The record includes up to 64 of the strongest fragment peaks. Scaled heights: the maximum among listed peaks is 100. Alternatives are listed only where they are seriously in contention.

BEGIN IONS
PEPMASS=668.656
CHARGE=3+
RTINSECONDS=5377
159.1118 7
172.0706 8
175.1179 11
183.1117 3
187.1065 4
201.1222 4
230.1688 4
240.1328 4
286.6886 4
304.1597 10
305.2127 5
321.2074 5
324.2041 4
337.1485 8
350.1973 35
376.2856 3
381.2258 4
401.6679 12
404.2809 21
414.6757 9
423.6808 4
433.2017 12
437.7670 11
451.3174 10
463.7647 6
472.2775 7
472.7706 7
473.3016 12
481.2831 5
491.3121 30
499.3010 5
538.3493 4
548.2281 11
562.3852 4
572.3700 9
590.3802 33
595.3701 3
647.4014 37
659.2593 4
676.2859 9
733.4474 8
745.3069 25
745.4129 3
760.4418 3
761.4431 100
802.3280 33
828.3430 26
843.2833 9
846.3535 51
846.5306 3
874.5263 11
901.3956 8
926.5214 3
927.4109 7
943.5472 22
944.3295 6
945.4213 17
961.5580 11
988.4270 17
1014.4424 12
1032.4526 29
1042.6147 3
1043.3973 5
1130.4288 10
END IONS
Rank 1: [+304.2071]-VSVGNLSVTS[+79.9663]QDEER [near certain]
Mods: a TMTpro tag on the N-terminus and phosphorylation on S10 | Elemental formula: C73[13C]7H136N21[15N]2O34P | Calculated mass: 2002.9533 Da | Matched intensity: 68% | Backbone bonds with an ion: 14 of 14 | Order taken from the database: none
Peak assignments: internal SV-CO (159.11) | internal GN (172.07) | y1 (175.12) | internal LS-H2O (183.11) | internal SV (187.11) | internal LS (201.12) | y2 (304.16) | whole tag (305.21) | a1 (376.29) | b1 (404.28) | y7-H3PO4^2+ (423.68) | y3 (433.20) | b2-H2O (473.30) | b2 (491.31) | y4 (548.23) | a3 (562.39) | b3-H2O (572.37) | b3 (590.38) | b4 (647.40) | y5-NH3 (659.26) | y5 (676.29) | a5 (733.45) | y6-H3PO4 (745.31) | b5 (761.44) | y6 (843.28) | y7-H3PO4 (846.35) | a6 (846.53) | b6 (874.53) | b7-H2O (943.55) | y7 (944.33) | y8-H3PO4 (945.42) | b7 (961.56) | y9-H3PO4 (1032.45) | b8-H2O (1042.61) | y8 (1043.40) | y9 (1130.43)

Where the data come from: Digestion was done with trypsin. For these spectra the fragmentation method was HCD.